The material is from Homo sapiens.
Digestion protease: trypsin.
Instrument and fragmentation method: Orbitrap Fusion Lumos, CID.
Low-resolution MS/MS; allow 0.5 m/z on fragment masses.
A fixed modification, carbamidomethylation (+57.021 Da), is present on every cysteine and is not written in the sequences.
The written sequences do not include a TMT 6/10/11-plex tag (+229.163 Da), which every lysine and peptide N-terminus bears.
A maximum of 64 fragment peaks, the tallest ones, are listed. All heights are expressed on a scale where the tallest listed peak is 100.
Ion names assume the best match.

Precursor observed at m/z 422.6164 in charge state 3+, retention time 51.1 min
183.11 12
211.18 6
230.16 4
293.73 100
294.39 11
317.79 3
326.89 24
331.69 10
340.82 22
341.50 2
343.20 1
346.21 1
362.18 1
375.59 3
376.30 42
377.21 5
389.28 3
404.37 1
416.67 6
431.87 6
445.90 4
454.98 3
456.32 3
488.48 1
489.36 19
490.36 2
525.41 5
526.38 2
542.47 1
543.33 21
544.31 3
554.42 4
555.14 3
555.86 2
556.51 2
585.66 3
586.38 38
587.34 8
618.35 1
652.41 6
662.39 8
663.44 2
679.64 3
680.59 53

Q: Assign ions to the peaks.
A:
293.73 y3++
680.59 b4
376.30 y1
586.38 y3
340.82 b4++
543.33 b3
489.36 y2
331.69 b4-H2O++
662.39 b4-H2O
587.34 y3 iso1
377.21 y1 iso1
525.41 b3-H2O
445.90 b6++
456.32 b2
544.31 b3 iso1
389.28 b5++
490.36 y2 iso1
526.38 b3-H2O iso1
663.44 b4-H2O iso1
343.20 b1

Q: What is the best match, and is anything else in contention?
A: ILSHPIK
Assignment confidence: 99%

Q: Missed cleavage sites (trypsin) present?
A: Count: 0.

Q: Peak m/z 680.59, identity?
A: Identity of m/z 680.59: b4 - the first 4 residues (ILSH), charge 1+.

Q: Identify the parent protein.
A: Rab GDP dissociation inhibitor alpha (GDI1, P31150), residues 303 to 309; the same sequence is also encoded elsewhere (other genes: 1).